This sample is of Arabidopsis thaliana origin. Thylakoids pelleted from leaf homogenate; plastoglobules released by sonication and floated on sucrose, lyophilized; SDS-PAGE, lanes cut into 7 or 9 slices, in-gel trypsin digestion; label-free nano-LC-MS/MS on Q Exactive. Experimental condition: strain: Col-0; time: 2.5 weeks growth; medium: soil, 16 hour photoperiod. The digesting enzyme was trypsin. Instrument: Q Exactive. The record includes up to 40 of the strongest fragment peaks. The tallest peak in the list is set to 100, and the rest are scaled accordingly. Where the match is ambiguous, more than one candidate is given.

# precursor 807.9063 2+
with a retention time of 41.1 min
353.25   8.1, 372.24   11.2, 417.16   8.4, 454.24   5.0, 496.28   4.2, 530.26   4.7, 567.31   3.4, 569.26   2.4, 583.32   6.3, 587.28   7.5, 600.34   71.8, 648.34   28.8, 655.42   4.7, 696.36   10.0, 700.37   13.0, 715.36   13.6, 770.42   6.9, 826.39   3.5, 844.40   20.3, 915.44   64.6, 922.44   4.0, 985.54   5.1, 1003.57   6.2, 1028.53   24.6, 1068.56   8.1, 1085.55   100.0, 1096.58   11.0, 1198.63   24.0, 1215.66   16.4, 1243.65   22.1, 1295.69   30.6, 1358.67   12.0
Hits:
#1 GFDPLGLAEDPENLK 0.99
Elemental formula: C72H111N17O25
Monoisotopic mass: 1613.7937 Da
Mass error: +2.7 ppm
Share of listed intensity explained: 72%
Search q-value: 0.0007
Protein's organism: Arabidopsis thaliana
Neutral mass: 1613.798 Da
Cleavage: one end was not made by the enzyme
What each peak is: 600.34 (y5+); 715.36 (y6+); 844.40 (y7+); 915.44 (y8+); 1028.53 (y9+); 1085.55 (y10+); 1198.63 (y11+); 1295.69 (y12+); 648.34 (y12++); 530.26 (b5+); 587.28 (b6+); 700.37 (b7+); 826.39 (y7-H2O+)